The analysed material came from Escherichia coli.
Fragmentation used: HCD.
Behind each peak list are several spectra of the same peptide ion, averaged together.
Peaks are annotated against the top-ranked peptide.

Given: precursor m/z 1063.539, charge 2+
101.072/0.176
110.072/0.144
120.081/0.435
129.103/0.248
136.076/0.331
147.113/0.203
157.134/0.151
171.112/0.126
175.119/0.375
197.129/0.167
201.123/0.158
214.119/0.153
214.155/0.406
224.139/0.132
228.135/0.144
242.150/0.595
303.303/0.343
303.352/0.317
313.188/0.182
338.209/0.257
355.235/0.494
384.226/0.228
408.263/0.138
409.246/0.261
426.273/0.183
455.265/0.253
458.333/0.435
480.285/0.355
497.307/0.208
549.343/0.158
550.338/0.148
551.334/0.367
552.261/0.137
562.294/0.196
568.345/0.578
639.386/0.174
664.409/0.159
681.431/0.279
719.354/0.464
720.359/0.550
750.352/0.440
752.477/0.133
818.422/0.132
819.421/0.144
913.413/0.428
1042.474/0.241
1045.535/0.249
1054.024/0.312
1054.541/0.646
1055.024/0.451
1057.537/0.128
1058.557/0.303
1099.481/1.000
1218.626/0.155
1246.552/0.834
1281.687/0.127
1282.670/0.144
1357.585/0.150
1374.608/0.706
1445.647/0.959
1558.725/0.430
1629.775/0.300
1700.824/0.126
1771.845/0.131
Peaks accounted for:
ion	m/z
y1	175.119
y5	562.294
y7	750.352
y8	913.413
y9	1042.474
y10	1099.481
y11	1246.552
y12	1374.608
y13	1445.647
y14	1558.725
y15	1629.775
y16	1700.824
y17	1771.845
b2	242.150
b3	355.235
b4	426.273
b5	497.307
b6	568.345
b7	681.431
b8	752.477
y12-NH3	1357.585
b2-H2O	224.139
b3-NH3	338.209
b4-H2O	408.263
b4-NH3	409.246
b5-NH3	480.285
b6-H2O	550.338
b7-NH3	664.409
a1	101.072
a2	214.155
p-H2O++	1054.541
p-NH3++	1055.024
internal-AAA	214.119
internal-LAQ	313.188
internal-ALAQ	384.226
F immonium	120.081
Y immonium	136.076
Proposed peptide: QLIAAALAQFGEYGMNATTR (confident, 99%)
Modified residues: none; Molecular formula: C93H148N26O29S; Explained intensity: 68%; Organism: Escherichia coli; Stretches of unproven order: Q1-L2, G14-M15, N16-T19